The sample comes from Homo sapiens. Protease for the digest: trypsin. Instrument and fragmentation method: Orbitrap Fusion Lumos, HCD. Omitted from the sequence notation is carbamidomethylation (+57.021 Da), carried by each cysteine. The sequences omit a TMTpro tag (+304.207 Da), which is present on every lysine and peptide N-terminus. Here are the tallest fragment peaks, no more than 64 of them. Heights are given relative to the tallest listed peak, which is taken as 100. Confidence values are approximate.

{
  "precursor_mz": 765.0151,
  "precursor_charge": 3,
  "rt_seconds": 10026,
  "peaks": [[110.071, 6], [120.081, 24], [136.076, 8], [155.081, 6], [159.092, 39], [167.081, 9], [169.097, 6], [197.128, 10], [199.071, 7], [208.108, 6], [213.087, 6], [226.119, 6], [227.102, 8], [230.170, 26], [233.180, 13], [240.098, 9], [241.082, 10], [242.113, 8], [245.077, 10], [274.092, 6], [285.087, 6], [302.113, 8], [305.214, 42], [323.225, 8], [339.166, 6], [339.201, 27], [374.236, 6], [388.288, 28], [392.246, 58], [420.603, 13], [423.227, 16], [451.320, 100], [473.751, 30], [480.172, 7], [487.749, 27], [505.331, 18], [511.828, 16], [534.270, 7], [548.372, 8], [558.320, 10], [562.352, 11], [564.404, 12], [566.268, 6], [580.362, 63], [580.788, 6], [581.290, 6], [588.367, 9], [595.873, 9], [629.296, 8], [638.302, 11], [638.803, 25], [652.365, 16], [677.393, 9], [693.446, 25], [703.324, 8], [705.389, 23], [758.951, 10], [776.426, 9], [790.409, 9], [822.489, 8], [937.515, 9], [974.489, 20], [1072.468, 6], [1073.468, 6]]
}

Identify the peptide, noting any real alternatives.
* SPS(ph)FAS(ph)EWDEIEK | firm, 98%

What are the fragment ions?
{"120.081": "imm(F)", "159.092": "imm(W)", "305.214": "whole tag", "392.246": "b1", "451.320": "y1", "558.320": "b3-H3PO4", "562.352": "y2-H2O", "580.362": "y2", "693.446": "y3", "705.389": "b4-H3PO4", "776.426": "b5-H3PO4", "822.489": "y4", "937.515": "y5", "1072.468": "b7-H3PO4", "1073.468": "b7-H3PO4 isotope"}